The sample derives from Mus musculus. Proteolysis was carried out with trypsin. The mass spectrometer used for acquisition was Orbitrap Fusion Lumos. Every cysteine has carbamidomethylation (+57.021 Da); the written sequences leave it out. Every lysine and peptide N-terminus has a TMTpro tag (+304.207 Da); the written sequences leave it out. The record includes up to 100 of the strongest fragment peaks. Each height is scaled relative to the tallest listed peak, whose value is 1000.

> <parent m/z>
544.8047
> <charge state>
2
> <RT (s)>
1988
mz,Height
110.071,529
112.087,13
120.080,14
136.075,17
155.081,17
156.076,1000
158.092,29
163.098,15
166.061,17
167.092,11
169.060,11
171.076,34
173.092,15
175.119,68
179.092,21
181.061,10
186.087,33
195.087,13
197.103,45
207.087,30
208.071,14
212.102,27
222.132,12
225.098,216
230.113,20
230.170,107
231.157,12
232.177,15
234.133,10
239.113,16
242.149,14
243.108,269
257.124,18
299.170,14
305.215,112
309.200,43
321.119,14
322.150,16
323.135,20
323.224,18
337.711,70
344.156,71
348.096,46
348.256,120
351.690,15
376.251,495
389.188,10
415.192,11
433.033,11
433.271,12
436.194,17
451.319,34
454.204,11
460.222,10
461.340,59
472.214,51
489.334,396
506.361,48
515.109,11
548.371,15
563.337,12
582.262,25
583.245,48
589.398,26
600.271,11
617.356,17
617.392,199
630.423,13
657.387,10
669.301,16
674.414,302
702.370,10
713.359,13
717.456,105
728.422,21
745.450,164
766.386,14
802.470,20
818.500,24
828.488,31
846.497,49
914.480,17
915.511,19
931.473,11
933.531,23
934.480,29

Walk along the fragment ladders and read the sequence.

Precursor at m/z 544.8047 and 2+, hence neutral mass 1087.595 Da.

y series from the C-terminal end, starting value H2O + H+ (19.018):
y1 156.076: +137.058 = H
y2 243.108: +87.032 = S
y3 344.156: +101.048 = T
y4 415.192: +71.036 = A
y5 472.214: +57.022 = G
y6 600.271: +128.057 = Q
y7 713.359: +113.088 = L/I
The last y ion falls 375.24 short of MH+, which corresponds to A with the terminal +304.21

b series read N-terminus first; origin at a proton (1.007):
b1 376.251: +375.244 = A with the terminal +304.21
b2 489.334: +113.083 = L/I
b3 617.392: +128.058 = Q
b4 674.414: +57.022 = G
b5 745.450: +71.036 = A
b6 846.497: +101.047 = T
b7 933.531: +87.034 = S
Last b ion to whole peptide (MH+, less water): 137.06 = H

The peptide matched here is AIQGATSH; its mass is calculated as 1087.595 Da. Note that the steps do not separate L from I.

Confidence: 0.99
Annotated peaks: y1+ at 156.08, immonium H at 110.07, b1+ at 376.25, b2+ at 489.33, b4+ at 674.41, y2+ at 243.11, y2-H2O+ at 225.10, b3+ at 617.39, b5+ at 745.45, a1+ at 348.26, tag ion at 305.22, a5+ at 717.46, y3+ at 344.16, a2+ at 461.34, y5+ at 472.21, b6+ at 846.50, y6-NH3+ at 583.25, internal QG at 186.09, b6-H2O+ at 828.49, internal QG-CO at 158.09, internal GAT-H2O at 212.10, a3+ at 589.40, y6-H2O+ at 582.26, a6+ at 818.50, b7+ at 933.53, b5-NH3+ at 728.42, internal GAT at 230.11, b7-H2O+ at 915.51, internal QGA at 257.12, internal AT-H2O at 155.08, internal AT at 173.09, internal IQG at 299.17, internal IQ at 242.15, y7+ at 713.36, y5-H2O+ at 454.20, y4+ at 415.19, y6+ at 600.27, b4-NH3+ at 657.39